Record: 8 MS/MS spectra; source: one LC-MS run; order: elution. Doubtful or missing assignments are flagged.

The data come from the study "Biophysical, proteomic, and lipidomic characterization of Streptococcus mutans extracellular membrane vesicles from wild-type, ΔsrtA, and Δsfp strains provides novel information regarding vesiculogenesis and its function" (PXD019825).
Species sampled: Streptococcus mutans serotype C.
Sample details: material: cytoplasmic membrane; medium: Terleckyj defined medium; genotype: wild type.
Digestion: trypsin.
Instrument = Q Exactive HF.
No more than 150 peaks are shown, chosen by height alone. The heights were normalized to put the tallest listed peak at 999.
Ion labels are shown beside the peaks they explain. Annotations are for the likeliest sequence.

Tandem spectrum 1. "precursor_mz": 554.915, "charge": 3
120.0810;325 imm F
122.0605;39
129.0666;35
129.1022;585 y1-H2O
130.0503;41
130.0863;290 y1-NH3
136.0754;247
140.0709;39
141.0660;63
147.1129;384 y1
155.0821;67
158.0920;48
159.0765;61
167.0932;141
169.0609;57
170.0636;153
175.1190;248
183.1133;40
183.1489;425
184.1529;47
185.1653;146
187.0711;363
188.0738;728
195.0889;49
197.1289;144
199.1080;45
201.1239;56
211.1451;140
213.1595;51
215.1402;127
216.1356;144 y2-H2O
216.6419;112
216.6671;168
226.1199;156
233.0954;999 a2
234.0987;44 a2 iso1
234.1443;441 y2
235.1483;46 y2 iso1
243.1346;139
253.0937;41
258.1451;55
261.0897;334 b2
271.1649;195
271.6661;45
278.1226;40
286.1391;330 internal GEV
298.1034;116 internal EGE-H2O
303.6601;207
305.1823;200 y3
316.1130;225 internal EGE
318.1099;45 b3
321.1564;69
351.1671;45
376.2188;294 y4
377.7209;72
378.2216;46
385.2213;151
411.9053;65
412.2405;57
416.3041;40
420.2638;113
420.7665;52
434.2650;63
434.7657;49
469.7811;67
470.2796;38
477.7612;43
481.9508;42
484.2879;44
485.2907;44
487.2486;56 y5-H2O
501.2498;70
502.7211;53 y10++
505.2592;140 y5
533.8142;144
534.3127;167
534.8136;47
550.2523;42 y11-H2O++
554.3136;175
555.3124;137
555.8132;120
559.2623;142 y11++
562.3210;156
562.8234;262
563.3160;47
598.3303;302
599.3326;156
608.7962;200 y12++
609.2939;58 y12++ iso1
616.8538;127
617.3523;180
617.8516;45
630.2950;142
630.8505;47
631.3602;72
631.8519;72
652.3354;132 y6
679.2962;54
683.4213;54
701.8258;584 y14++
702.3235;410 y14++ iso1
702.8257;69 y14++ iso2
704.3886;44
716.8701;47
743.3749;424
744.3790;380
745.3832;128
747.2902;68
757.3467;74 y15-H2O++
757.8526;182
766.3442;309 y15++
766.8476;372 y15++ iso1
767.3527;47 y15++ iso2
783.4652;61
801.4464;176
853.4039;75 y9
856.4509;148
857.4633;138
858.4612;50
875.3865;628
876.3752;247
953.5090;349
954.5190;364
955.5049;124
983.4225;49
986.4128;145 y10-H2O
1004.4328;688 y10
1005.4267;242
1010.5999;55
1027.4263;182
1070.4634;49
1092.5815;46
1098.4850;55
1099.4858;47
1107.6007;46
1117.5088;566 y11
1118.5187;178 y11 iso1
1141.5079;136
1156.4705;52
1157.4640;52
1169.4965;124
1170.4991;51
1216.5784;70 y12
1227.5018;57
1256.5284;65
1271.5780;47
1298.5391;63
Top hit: MEGEVLEGGSFEAASK and a sodium ion in place of a proton (+21.982 Da), position not fixed by the fragments
How sure: 90%
Could also be: n/a

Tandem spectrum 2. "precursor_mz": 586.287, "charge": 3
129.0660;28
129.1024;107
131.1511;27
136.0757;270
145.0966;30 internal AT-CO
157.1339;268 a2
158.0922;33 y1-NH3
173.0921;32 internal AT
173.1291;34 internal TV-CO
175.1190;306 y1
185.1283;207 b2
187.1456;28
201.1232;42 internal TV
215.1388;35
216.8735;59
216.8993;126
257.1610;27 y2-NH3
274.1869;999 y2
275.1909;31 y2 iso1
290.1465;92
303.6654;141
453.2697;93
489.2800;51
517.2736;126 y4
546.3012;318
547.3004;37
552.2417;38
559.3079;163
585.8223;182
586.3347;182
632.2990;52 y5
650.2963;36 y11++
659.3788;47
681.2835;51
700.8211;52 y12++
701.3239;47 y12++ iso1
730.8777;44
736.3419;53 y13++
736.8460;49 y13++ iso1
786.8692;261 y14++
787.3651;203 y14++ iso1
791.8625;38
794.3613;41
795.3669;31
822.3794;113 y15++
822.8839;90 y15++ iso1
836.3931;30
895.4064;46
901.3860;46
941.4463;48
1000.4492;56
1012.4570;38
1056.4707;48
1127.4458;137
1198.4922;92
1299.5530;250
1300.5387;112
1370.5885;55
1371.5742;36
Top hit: LATATVNLGFDDQDVR, carrying a sodium ion in place of a proton (+21.982 Da) at an undetermined site
How sure: 90%
Could also be: n/a

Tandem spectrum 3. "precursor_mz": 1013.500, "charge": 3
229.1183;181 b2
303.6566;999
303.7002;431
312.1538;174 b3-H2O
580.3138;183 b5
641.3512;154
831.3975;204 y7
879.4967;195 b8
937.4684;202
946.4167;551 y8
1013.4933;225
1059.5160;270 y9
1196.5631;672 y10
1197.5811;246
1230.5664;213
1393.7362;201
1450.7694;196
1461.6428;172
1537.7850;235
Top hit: DLTIHSVLLDNNELTYHIDNENEAVR via the M+1 peak
How sure: 80%
Could also be: DLTIHSVLLDNN(+0.98)ELTYHIDNENEAVR (prob. 5%); DLTIHSVLLDN(+0.98)NELTYHIDNENEAVR (prob. 5%)
The extra dalton could be deamidation or an isotope peak.

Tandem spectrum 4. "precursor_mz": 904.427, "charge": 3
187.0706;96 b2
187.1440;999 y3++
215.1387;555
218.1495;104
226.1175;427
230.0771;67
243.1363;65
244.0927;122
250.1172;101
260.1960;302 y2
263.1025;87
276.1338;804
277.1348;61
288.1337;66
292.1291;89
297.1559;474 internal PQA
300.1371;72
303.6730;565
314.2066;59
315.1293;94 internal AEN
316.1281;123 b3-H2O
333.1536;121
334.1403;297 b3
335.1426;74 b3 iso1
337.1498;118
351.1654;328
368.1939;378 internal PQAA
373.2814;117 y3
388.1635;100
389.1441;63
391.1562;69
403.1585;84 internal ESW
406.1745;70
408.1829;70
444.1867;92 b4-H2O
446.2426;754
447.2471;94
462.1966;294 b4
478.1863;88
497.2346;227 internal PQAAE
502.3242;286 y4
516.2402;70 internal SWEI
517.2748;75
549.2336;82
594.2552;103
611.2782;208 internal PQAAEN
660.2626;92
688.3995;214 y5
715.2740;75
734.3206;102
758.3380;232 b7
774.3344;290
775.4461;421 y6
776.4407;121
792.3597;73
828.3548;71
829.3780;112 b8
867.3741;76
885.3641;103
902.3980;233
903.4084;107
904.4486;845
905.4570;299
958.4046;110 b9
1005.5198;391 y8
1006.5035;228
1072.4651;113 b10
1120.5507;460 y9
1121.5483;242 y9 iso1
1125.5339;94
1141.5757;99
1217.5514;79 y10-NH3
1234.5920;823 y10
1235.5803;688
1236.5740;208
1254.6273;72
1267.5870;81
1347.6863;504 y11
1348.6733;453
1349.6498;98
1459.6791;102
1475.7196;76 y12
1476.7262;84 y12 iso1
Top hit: AN(+0.98)FQPQAAENYQLNDTESWEIIK via the M+1 peak
How sure: 85%
Could also be: n/a
Formula: C120H176N30O42; Share of listed intensity explained: 45%

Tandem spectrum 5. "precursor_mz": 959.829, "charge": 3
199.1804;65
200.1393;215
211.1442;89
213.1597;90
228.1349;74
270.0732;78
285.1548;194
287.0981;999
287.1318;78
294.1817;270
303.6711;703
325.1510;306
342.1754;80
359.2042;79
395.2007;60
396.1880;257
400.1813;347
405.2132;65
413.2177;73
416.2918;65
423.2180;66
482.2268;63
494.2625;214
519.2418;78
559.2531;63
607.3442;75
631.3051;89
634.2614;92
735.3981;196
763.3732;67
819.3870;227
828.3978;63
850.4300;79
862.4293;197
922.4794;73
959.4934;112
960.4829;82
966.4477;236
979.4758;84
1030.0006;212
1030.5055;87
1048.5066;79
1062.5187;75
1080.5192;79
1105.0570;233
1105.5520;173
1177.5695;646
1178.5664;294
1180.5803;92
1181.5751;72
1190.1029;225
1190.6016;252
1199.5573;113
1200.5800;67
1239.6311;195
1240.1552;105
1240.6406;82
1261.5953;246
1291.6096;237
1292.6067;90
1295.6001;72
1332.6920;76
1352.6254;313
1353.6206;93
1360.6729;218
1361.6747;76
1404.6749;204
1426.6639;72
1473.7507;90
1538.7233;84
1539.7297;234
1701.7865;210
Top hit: unidentified

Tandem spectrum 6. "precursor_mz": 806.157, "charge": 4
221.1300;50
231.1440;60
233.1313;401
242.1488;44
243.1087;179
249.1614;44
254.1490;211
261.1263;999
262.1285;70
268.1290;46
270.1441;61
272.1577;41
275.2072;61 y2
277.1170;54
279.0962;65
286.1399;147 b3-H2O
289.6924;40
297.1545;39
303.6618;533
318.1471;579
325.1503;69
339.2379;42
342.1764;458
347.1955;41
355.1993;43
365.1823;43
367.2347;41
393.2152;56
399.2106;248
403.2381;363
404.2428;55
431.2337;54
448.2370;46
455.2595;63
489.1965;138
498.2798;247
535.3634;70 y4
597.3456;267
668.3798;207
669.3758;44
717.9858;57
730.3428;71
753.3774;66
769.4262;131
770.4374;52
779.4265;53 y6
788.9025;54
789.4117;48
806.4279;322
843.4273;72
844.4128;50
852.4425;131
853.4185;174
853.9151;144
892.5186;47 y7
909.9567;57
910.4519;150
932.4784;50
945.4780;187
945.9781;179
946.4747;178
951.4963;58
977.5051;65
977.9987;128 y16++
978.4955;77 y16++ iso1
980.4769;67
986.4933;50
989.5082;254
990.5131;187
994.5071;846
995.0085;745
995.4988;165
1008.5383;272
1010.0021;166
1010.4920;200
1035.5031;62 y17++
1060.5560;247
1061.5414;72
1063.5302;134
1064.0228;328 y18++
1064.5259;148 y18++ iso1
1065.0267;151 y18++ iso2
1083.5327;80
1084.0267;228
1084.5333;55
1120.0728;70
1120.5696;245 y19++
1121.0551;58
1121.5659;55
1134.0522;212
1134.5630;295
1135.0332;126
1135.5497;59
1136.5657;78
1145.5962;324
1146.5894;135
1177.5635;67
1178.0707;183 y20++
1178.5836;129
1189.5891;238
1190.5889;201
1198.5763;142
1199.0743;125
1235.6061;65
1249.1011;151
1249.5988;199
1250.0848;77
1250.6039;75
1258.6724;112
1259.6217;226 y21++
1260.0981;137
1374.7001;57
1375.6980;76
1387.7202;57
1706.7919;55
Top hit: TTTLSTVYDLGDSDNN(+0.98)RLQYALEDLFKK
How sure: 35%
Could also be: TTTLSTVYDLGDSDN(+0.98)NRLQYALEDLFKK (prob. 30%); TTTLSTVYDLGDSDNNRLQYALEDLFKK via the M+1 peak (prob. 10%); TTTLSTVYDLGDSDNNRLQ(+0.98)YALEDLFKK (prob. 10%)
The extra dalton could be deamidation or an isotope peak.

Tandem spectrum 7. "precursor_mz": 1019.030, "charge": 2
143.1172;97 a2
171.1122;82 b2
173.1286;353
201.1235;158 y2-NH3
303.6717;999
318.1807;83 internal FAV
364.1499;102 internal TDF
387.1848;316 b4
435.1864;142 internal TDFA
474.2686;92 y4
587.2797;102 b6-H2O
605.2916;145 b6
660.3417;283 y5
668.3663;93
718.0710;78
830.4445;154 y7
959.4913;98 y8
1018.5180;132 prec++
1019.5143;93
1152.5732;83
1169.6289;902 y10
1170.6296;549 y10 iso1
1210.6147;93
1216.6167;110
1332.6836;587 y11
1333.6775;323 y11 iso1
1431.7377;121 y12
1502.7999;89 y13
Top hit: AVTDFAVYPLEGLWQQAK via the M+1 peak
How sure: 99%
Could also be: n/a
Formula: C96H142N22O27; Share of listed intensity explained: 71%

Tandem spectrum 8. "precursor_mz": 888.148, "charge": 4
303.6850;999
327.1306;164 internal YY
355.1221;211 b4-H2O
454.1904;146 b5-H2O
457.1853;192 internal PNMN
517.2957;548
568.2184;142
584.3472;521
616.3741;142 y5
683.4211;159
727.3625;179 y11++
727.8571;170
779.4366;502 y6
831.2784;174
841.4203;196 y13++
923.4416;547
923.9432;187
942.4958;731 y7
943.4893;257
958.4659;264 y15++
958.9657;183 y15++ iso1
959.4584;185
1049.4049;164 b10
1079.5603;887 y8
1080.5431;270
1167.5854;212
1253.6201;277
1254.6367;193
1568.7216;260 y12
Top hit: EGDAVDDEFAPNMNQAYIDC(+57.02)TLHYYQSLLR via the M+1 peak
How sure: 70%
Could also be: EGDAVDDEFAPNMN(+0.98)QAYIDC(+57.02)TLHYYQSLLR (prob. 5%); EGDAVDDEFAPN(+0.98)MNQAYIDC(+57.02)TLHYYQSLLR (prob. 5%)
The extra dalton could be deamidation or an isotope peak.